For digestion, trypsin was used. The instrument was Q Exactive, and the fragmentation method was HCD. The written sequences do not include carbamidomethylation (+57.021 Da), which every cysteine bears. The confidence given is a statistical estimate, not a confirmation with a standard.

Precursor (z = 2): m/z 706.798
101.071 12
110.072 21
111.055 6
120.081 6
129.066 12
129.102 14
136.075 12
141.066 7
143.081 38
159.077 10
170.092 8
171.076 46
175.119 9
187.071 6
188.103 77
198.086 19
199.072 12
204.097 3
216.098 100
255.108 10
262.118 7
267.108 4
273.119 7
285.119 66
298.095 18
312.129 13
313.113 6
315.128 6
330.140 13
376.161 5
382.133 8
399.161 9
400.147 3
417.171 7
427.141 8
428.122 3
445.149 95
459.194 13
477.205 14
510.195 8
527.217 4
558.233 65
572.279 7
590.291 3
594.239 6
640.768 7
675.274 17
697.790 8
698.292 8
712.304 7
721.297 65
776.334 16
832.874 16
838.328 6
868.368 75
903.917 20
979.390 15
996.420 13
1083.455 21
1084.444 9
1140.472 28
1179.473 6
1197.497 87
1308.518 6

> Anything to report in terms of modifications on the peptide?
None to report.

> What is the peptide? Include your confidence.
1) NTGGSQFYICHE [0.99]

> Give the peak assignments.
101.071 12 imm(Q)
110.072 21 imm(H)
111.055 6 ?
120.081 6 imm(F)
129.066 12 ?
129.102 14 ?
136.075 12 imm(Y)
141.066 7 internal-TG-H2O
143.081 38 ?
159.077 10 internal-TG
170.092 8 ?
171.076 46 ?
175.119 9 ?
187.071 6 ?
188.103 77 a(2)
198.086 19 b(2)-H2O
199.072 12 b(2)-NH3
204.097 3 ?
216.098 100 b(2)
255.108 10 b(3)-H2O
262.118 7 ?
267.108 4 y(2)-H2O
273.119 7 b(3)
285.119 66 y(2)
298.095 18 internal-CH
312.129 13 b(4)-H2O
313.113 6 b(4)-NH3
315.128 6 ?
330.140 13 b(4)
376.161 5 ?
382.133 8 ?
399.161 9 b(5)-H2O
400.147 3 b(5)-NH3
417.171 7 b(5)
427.141 8 y(3)-H2O
428.122 3 ?
445.149 95 y(3)
459.194 13 ?
477.205 14 ?
510.195 8 ?
527.217 4 b(6)-H2O
558.233 65 y(4)
572.279 7 ?
590.291 3 ?
594.239 6 ?
640.768 7 y(11)-H2O^2
675.274 17 b(7)-NH3
697.790 8 precursor-H2O^2
698.292 8 precursor-H2O^2+i
712.304 7 ?
721.297 65 y(5)
776.334 16 ?
832.874 16 ?
838.328 6 b(8)-NH3
868.368 75 y(6)
903.917 20 ?
979.390 15 y(7)-NH3
996.420 13 y(7)
1083.455 21 y(8)
1084.444 9 ?
1140.472 28 y(9)
1179.473 6 ?
1197.497 87 y(10)
1308.518 6 ?

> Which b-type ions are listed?
b2, b3, b4 and b5.

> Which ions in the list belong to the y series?
y2, y3, y4, y5, y6, y7, y8, y9 and y10.

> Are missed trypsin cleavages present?
No missed cleavages.

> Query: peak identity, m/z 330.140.
m/z 330.140, ion b(4), the first 4 residues (NTGG), charge 1+.